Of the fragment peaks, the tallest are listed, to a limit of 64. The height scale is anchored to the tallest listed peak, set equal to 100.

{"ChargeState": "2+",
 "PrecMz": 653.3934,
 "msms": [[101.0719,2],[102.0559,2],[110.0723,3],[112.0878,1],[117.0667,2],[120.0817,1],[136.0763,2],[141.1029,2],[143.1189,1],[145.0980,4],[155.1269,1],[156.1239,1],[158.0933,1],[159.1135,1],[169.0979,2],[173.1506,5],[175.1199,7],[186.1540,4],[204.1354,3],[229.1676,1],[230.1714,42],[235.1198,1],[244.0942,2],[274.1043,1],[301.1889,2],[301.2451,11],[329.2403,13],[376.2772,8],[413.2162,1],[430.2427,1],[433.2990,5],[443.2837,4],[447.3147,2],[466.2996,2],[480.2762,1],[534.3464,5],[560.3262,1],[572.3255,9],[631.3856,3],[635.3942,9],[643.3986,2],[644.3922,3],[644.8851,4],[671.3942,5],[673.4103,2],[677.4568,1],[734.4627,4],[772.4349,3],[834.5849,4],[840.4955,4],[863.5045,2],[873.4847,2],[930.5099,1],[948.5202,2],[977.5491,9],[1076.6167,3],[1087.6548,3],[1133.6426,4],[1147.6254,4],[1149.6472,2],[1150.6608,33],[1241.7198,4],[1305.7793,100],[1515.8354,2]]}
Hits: {"(tmt)-VNEVTTGK(tmt)": "almost certain"}
Mods: a TMT 6/10/11-plex tag on the N-terminus and a TMT 6/10/11-plex tag on K8
Elemental formula: C51[13C]8H102N12[15N]2O18
Theoretical neutral mass: 1304.7706 Da
Error: +1.3 ppm
Bonds covered: 7 of 7
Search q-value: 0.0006
Protein: Dihydrolipoyl dehydrogenase (odhL, P52992)
Location: 246-253
Fragment matches: y1 at 376.2772; y2 at 433.2990; y3 at 534.3464; y4 at 635.3942; y5 at 734.4627; y6 at 863.5045; y7 at 977.5491; b1 at 329.2403; b2 at 443.2837; b3 at 572.3255; b4 at 671.3942; b5 at 772.4349; b6 at 873.4847; b7 at 930.5099; y7-H2O 2+ at 480.2762; a1 at 301.2451; a4 at 643.3986; parent-H2O 2+ at 644.3922; parent-NH3 2+ at 644.8851; parent at 1305.7793; immonium E at 102.0559; whole tag at 230.1714

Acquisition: The origin of the sample is Cupriavidus necator H16. Digestion was done with trypsin. Instrument | Q Exactive. Fragment m/z values are singly charged equivalents where a charge could be assigned, and as recorded otherwise.